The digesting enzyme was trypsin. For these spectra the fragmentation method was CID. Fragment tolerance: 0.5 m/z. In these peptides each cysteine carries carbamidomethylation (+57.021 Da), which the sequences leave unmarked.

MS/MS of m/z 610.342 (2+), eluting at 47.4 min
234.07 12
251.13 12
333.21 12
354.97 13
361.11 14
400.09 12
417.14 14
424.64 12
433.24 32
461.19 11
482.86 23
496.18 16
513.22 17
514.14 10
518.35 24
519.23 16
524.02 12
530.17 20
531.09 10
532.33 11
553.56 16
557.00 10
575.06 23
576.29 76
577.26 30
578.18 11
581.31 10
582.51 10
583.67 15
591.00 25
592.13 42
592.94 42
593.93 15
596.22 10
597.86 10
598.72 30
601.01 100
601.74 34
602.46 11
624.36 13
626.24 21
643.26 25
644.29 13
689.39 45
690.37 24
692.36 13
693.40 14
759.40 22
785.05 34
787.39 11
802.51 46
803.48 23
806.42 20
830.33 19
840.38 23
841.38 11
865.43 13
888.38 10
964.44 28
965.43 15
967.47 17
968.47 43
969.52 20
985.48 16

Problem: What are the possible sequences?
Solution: YLIAGGIAGAASR
Probability correct: 98%

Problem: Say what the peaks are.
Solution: y3 333.21, y6 532.33, y10 830.33, b5 518.35, a4 433.24, y5 or b4 461.19, y9 or b8 759.40, parent-H2O(2+) 601.01

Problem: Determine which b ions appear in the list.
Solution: b5.

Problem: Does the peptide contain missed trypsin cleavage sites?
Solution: No.

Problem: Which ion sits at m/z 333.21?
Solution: Identity of m/z 333.21: y3 - the last 3 residues (ASR), charge 1+.

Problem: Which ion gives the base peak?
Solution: The ion parent-H2O(2+) gives the peak at m/z 601.01; it corresponds to the whole peptide after loss of water.